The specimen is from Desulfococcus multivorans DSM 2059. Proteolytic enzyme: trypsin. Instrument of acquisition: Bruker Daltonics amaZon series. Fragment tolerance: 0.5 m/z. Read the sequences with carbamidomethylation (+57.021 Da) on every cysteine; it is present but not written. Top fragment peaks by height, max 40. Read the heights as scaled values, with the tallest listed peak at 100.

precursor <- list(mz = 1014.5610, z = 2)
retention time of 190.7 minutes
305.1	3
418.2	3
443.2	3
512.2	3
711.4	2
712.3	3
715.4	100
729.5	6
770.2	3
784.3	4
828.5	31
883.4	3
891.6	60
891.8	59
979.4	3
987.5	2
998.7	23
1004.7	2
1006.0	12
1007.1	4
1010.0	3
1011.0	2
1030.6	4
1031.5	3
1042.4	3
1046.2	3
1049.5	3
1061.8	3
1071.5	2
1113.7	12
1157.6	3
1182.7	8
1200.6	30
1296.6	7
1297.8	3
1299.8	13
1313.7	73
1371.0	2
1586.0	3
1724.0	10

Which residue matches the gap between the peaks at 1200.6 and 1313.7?
Difference 113.1, in line with leucine or isoleucine (L/I) (residue mass 113.1).

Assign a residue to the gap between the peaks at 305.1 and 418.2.
Spacing 113.1 -> leucine or isoleucine (L/I), residue mass 113.1.

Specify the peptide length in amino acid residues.
Its length is 19 residues.

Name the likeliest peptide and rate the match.
FVPVNTAWDGIIPSLITGK (prob. 99%)

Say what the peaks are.
305.1: y3, 418.2: y4, 443.2: b4, 711.4: b7-H2O, 712.3: b7-NH3, 715.4: y7, 729.5: b7, 828.5: y8, 891.6: y17++, 998.7: y10, 1030.6: b9, 1031.5: b9 isotope, 1113.7: y11, 1182.7: b11-H2O, 1200.6: b11, 1296.6: b12-NH3, 1297.8: b12-NH3 isotope, 1299.8: y12, 1313.7: b12, 1586.0: y15, 1724.0: b16